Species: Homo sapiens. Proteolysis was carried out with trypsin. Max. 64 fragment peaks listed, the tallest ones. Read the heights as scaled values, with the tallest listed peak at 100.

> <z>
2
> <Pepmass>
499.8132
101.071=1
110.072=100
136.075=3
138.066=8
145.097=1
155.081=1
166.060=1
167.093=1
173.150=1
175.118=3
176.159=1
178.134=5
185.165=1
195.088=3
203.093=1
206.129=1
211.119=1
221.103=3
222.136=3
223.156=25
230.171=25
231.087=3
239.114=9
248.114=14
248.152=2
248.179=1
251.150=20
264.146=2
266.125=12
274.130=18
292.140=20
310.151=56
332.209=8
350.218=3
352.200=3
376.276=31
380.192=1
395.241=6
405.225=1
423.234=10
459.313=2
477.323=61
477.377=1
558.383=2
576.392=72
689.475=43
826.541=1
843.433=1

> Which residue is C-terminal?
K (lysine).

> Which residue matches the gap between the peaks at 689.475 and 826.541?
Gap: 137.066 | Match: histidine (H) | Residue mass: 137.059

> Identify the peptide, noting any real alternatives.
ATHLVTK[TMT6plex] (confidence 0.99)

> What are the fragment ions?
m/z 110.072: imm(H)
m/z 145.097: a2
m/z 155.081: b2-H2O
m/z 211.119: internal TH-CO
m/z 221.103: internal TH-H2O
m/z 223.156: internal HL-CO
m/z 230.171: intact tag
m/z 239.114: internal TH
m/z 251.150: internal HL
m/z 292.140: b3-H2O
m/z 310.151: b3
m/z 350.218: internal HLV
m/z 352.200: internal THL
m/z 376.276: y1
m/z 395.241: a4
m/z 405.225: b4-H2O
m/z 423.234: b4
m/z 459.313: y2-H2O
m/z 477.323: y2
m/z 558.383: y3-H2O
m/z 576.392: y3
m/z 689.475: y4
m/z 826.541: y5

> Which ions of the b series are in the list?
b3 and b4.